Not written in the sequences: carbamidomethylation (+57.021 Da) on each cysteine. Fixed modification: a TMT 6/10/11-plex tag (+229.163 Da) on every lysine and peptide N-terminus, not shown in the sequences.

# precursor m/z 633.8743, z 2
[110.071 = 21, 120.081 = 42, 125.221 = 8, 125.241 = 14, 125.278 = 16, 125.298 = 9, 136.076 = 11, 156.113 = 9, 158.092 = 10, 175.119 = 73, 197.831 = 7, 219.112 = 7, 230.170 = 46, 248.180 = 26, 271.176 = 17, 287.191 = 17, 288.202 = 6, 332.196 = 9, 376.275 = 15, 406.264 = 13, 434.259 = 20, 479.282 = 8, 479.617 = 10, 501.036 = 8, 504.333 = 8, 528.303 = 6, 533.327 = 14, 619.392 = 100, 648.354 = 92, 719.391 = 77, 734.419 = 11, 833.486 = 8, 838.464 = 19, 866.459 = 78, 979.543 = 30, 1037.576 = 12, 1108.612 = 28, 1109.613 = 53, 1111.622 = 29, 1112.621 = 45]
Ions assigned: 175.119: y1; 288.202: y2; 619.392: y5; 734.419: y6; 833.486: y7; 287.191: b1; 434.259: b2; 533.327: b3; 648.354: b4; 719.391: b5; 866.459: b6; 979.543: b7; 158.092: y1-NH3; 271.176: y2-NH3; 406.264: a2; 838.464: a6; 219.112: internal AF; 332.196: internal AFL; 120.081: immonium F; 230.170: cleaved tag
Ranked matches:
1) GFVDAFLIR, confident
PTMs: only the fixed ones
Molecular formula: C58[13C]4H96N13[15N]O14
Share of listed intensity explained: 67%
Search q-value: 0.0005
Taxon: Gadus morhua
Order not shown by the fragments: none

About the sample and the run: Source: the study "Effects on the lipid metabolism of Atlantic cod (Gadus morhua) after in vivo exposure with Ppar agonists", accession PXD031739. In terms of species, the sample is from Gadus morhua. Experimental condition: material: liver. The protein sample was treated with trypsin for digestion. Recorded with HCD fragmentation (instrument: Q Exactive).